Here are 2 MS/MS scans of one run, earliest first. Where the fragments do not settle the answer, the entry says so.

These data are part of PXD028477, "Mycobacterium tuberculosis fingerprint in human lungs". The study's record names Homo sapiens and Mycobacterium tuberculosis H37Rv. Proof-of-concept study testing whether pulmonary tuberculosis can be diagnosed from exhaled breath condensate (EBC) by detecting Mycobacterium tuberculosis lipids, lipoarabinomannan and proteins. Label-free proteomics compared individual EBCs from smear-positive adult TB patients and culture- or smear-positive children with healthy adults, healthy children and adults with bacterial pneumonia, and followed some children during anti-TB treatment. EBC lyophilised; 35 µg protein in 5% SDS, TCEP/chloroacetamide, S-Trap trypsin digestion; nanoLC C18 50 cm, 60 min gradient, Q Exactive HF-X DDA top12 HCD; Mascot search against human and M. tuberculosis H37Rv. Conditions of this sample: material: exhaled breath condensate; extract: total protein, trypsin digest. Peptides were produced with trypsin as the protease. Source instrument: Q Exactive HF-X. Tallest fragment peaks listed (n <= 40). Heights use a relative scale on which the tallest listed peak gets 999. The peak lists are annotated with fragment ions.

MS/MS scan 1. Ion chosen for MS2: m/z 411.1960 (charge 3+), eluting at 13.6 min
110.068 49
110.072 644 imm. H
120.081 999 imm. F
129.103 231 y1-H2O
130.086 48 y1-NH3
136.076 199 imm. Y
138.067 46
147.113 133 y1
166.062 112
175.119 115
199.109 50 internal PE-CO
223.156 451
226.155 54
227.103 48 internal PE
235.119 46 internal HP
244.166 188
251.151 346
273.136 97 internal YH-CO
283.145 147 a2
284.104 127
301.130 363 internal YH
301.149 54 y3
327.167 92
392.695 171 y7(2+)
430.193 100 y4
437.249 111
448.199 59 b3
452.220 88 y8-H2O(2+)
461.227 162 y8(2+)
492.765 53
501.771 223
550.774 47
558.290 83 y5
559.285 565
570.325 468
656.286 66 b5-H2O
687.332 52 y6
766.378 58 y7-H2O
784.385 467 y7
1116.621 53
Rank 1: FYHPEKED[Dehydrated]GK, favoured, 80%; else FYHPEKE[Dehydrated]DGK, outside chance, 5%

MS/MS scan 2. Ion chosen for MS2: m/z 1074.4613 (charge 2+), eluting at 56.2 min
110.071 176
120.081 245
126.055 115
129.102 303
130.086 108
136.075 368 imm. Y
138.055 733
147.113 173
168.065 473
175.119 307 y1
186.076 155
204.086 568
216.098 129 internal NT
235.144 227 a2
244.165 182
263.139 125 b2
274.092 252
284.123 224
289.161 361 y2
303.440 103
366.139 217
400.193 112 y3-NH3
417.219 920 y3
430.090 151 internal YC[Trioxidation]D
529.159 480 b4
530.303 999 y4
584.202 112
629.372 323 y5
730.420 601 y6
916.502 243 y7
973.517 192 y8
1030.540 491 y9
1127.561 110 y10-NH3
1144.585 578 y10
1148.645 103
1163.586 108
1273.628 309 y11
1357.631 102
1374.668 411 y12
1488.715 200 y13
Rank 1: VYC[Trioxidation]DMNTENGGWTVIQNR, probable, 85%